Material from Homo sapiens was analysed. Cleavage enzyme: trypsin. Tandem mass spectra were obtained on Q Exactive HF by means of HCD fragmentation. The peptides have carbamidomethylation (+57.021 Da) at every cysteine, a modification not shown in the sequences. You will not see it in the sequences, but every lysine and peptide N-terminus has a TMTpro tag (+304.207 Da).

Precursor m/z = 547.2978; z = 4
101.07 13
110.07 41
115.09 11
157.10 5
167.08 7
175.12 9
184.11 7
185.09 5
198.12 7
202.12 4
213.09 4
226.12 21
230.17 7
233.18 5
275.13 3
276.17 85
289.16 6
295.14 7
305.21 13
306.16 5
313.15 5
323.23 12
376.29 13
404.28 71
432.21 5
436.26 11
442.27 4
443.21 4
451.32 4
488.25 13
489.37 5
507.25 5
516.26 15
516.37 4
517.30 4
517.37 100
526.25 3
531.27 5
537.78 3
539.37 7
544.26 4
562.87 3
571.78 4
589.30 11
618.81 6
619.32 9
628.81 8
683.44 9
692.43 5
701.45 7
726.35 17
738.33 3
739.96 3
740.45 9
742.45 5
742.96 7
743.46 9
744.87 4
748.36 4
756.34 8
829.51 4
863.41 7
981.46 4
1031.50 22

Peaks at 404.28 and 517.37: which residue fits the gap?
Observed 113.09, residue mass 113.08, matched to leucine or isoleucine (L/I).

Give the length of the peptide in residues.
The peptide is 17 residues long.

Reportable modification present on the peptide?
Nope.

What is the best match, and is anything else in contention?
VLPSQTPQPAHHTPDTR
Est. probability: 99%

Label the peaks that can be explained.
Q immonium: 101.07
H immonium: 110.07
internal-PS-CO: 157.10
internal-PS-H2O: 167.08
y1: 175.12
internal-PS: 185.09
internal-PQ-CO: 198.12
internal-PD: 213.09
internal-PQ: 226.12
internal-HH: 275.13
y2: 276.17
internal-PSQ-H2O: 295.14
whole tag: 305.21
internal-PAH: 306.16
internal-PSQ: 313.15
a1: 376.29
b1: 404.28
y7 2+: 432.21
internal-PAHH: 443.21
y4: 488.25
a2: 489.37
y9-H2O 2+: 507.25
y9 2+: 516.26
b2: 517.37
internal-PQPAH: 531.27
internal-PAHHT: 544.26
y10-NH3 2+: 571.78
y5: 589.30
y11 2+: 628.81
b4-H2O: 683.44
b4: 701.45
y6: 726.35
b5: 829.51
y7: 863.41
y9: 1031.50